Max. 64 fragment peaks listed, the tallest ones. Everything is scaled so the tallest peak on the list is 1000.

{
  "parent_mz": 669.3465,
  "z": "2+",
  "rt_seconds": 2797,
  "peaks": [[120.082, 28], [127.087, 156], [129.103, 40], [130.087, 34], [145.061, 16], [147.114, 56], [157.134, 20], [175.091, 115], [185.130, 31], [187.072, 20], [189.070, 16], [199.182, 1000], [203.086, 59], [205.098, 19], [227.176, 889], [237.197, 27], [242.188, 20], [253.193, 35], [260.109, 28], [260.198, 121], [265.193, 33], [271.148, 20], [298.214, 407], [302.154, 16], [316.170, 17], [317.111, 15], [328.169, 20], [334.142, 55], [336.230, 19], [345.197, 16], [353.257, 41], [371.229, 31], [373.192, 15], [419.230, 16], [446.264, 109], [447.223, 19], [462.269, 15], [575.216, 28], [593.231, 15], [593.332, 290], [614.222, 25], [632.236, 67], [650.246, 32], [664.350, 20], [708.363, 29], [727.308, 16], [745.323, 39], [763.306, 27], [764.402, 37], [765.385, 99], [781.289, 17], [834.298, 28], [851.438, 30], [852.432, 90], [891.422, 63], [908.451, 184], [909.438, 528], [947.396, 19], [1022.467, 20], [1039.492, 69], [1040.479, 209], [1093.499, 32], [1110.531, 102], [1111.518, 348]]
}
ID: LLAMGSGN[Deamidated]FGEIK
Probability correct: 99%
Not ruled out: none found
Molecular formula: C59H96N14O19S
Calculated monoisotopic mass: 1336.6697 Da
Explained intensity: 79%
Bonds covered: 9 of 12
Species: Homo sapiens
Residues whose order the peaks leave open: G5-S6, G10-E11
Labelled peaks: F immonium (120.08), y1-18 (129.10), y1-17 (130.09), int GS (145.06), y1 (147.11), int LA-28 (157.13), int AM-28 (175.09), int LA (185.13), int GE (187.07), int MG (189.07), a2 (199.18), int AM (203.09), int FG (205.10), b2 (227.18), y2-18 (242.19), int AMG (260.11), y2 (260.20), b3 (298.21), int LAM (316.17), int GSGN[Deamidated] (317.11), int FGE (334.14), y3-18 (371.23), int LAMG (373.19), y4 (446.26), int FGEI (447.22), y5 (593.33), y6 (708.36), y7 (765.39), y9-18 (891.42), y9 (909.44), y10-18 (1022.47), y10 (1040.48), y11-18 (1093.50), y11 (1111.52)

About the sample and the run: Source organism: Homo sapiens. The proteins were cleaved with trypsin. Precursor fragmentation: HCD.